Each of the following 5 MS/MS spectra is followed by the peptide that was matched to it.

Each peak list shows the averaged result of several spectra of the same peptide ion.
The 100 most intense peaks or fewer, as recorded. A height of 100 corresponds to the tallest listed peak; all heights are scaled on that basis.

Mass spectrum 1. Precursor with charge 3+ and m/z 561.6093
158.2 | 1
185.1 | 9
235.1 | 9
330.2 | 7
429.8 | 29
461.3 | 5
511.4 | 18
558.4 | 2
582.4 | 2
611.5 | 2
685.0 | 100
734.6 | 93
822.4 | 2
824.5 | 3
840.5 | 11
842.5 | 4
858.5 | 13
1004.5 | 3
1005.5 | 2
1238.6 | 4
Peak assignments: 858.5 -> y7+; 429.8 -> y7++; 511.4 -> y8++; 685.0 -> y11++; 734.6 -> y12++; 840.5 -> y7-H2O+; 1004.5 -> y8-NH3+; 1238.6 -> y10-NH3+; 1005.5 -> y8-NH3+ M+1
Candidate: SQVISFYPGEDERR
How sure: 0.90

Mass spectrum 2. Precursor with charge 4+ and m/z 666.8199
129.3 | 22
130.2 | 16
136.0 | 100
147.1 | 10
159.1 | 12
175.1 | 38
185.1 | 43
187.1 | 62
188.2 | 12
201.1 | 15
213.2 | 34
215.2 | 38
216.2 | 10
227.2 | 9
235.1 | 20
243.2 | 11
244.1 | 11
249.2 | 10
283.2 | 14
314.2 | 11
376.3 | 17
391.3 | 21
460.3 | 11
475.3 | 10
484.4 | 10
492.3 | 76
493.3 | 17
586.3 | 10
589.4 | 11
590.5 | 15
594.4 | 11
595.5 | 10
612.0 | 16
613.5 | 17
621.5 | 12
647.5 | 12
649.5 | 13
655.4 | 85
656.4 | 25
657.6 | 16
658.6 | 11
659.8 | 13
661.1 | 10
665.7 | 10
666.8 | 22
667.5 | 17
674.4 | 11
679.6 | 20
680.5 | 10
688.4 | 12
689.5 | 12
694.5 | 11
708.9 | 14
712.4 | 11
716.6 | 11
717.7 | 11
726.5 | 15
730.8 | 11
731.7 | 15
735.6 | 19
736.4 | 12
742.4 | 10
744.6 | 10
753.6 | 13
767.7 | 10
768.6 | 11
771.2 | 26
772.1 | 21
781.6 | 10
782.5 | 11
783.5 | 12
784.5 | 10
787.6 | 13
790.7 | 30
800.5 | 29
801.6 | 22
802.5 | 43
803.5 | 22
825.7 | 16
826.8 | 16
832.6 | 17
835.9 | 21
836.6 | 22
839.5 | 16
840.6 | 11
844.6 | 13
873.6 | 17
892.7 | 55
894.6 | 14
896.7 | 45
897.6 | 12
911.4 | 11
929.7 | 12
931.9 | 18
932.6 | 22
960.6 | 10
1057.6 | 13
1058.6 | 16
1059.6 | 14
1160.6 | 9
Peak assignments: 175.1 -> y1+; 391.3 -> y3+; 492.3 -> y4+; 655.4 -> y5+; 802.5 -> y6+; 213.2 -> b2+; 376.3 -> b3+; 475.3 -> b4+; 590.5 -> b5+; 767.7 -> b14++; 896.7 -> b16++; 800.5 -> b7-H2O+; 185.1 -> a2+; 136.0 -> Imm-Y; 493.3 -> y4+ M+1; 656.4 -> y5+ M+1; 803.5 -> y6+ M+1
Candidate: VLYVDIDIHHGDGVEEAFYTTDR
How sure: 0.99

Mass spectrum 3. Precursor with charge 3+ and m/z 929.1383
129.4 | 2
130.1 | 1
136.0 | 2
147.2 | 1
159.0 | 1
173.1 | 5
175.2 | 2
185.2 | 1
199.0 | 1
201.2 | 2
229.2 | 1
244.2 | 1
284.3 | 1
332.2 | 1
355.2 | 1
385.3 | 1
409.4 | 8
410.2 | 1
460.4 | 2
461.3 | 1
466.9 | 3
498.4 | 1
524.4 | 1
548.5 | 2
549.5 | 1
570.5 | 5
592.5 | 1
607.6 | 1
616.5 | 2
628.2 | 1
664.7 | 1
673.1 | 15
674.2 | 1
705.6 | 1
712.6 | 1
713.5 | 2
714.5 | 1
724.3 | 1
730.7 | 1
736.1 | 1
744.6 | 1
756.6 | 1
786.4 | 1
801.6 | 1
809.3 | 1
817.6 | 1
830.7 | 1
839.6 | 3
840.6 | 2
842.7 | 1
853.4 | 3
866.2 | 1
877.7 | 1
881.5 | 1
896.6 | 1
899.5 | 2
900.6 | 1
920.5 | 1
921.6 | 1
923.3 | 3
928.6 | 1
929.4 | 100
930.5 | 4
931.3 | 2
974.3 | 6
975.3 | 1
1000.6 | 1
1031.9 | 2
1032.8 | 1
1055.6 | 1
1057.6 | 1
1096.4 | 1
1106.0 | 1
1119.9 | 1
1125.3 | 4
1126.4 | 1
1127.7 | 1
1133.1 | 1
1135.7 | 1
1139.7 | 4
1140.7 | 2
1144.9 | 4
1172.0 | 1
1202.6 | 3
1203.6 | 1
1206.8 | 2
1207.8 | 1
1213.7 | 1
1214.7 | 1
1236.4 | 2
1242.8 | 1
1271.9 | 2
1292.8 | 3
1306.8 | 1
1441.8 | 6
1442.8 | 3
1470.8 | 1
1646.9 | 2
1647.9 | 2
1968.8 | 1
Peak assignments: 175.2 -> y1+; 548.5 -> y4+; 409.4 -> y6++; 466.9 -> y7++; 524.4 -> y8++; 616.5 -> y10++; 673.1 -> y11++; 730.7 -> y12++; 830.7 -> y14++; 866.2 -> y15++; 974.3 -> y17++; 1031.9 -> y18++; 1096.4 -> y19++; 1144.9 -> y20++; 853.4 -> y22+++; 229.2 -> b2+; 385.3 -> b3+; 498.4 -> b4+; 724.3 -> b6+; 839.6 -> b7+; 1055.6 -> b9+; 1441.8 -> b13+; 1968.8 -> b18+; 1119.9 -> b20++; 921.6 -> y16-H2O++; 1135.7 -> y20-H2O++; 201.2 -> a2+; 923.3 -> prec-H2O+++; 136.0 -> Imm-Y; 549.5 -> y4+ M+1; 840.6 -> b7+ M+1; 1442.8 -> b13+ M+1
Candidate: VERLPEDSEASIDLPSDDLRPYLR
How sure: 0.99

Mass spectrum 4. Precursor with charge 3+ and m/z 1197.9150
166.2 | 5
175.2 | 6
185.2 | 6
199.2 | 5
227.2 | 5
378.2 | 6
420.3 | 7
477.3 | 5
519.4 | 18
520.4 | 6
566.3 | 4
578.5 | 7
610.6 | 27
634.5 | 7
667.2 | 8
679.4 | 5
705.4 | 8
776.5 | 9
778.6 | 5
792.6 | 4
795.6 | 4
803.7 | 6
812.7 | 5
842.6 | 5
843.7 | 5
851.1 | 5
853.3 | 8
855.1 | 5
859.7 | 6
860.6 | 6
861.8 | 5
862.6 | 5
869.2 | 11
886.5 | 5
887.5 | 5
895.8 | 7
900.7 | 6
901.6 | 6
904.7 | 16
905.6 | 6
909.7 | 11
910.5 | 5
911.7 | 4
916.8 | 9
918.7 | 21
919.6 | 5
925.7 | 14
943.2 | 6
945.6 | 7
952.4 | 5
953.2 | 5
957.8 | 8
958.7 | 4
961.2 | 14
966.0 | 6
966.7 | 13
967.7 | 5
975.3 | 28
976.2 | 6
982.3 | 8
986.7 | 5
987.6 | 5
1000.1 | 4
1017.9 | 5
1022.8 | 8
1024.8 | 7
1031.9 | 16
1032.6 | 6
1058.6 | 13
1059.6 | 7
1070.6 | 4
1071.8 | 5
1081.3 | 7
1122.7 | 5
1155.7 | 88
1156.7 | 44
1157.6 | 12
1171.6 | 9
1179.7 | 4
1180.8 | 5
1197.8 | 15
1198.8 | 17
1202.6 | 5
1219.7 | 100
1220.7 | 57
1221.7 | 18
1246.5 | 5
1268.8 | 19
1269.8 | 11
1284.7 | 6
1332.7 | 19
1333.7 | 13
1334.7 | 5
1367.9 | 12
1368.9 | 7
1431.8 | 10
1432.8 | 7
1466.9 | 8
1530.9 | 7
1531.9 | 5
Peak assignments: 175.2 -> y1+; 420.3 -> y4+; 519.4 -> y5+; 634.5 -> y6+; 705.4 -> y7+; 776.5 -> y8+; 904.7 -> y9+; 1122.7 -> y11+; 1219.7 -> y12+; 610.6 -> y12++; 1332.7 -> y13+; 667.2 -> y13++; 1431.8 -> y14+; 1530.9 -> y15+; 477.3 -> b4+; 918.7 -> b17++; 975.3 -> b18++; 1031.9 -> b19++; 1081.3 -> b20++; 886.5 -> y9-H2O+; 1202.6 -> y12-NH3+; 909.7 -> b17-H2O++; 1022.8 -> b19-H2O++; 520.4 -> y5+ M+1; 905.6 -> y9+ M+1; 1220.7 -> y12+ M+1; 1333.7 -> y13+ M+1; 1432.8 -> y14+ M+1; 1531.9 -> y15+ M+1
Candidate: VM[+15.9949]DDSTISEYAGHNDALLIVVIPAM[+15.9949]QAADVASSR
How sure: 0.99

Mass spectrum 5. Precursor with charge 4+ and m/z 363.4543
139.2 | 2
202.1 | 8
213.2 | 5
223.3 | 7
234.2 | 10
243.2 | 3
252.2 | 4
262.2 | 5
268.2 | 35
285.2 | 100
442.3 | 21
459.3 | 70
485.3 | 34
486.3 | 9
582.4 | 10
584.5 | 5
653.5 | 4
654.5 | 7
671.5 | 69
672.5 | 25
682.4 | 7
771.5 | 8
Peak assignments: 459.3 -> y3+; 671.5 -> y5+; 584.5 -> b5+; 442.3 -> y3-NH3+; 653.5 -> y5-H2O+; 654.5 -> y5-NH3+; 672.5 -> y5+ M+1
Candidate: VFHAEPVVLHFR
How sure: 0.90

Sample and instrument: This sample is of Zea mays origin. Fragmentation: HCD. The fragment scans are low resolution (about ±0.5 m/z).